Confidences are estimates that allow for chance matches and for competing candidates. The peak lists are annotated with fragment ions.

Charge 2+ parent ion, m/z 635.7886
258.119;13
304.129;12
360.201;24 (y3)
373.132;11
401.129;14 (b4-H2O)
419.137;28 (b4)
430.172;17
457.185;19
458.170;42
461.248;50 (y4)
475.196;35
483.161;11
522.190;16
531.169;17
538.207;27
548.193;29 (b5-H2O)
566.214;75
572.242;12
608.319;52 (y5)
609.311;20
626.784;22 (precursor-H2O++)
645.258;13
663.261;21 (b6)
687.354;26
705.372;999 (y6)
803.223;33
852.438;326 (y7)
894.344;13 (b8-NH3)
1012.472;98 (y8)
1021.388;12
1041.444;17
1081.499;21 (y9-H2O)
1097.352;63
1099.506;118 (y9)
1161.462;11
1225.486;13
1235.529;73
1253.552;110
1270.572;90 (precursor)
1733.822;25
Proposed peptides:
* GNSC(cam)FPFTQGR (99%)
PTMs: carbamidomethylation on C4; Order not fixed by the main ion series: G1-N2, Q9-R11

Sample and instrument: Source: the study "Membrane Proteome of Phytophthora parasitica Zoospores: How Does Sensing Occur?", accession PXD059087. Sample species: Phytophthora nicotianae. Sample conditions: material: zoospore flagella membrane fraction; time: zoospore stage; medium: V8 liquid medium, then 2% water agar for 7 days, zoospores released in water; extract: membrane-enriched (Mem-PER), SDS-PAGE gel band in-gel tryptic digest. Protease for the digest: trypsin. The experiment used timsTOF Pro as its mass spectrometer.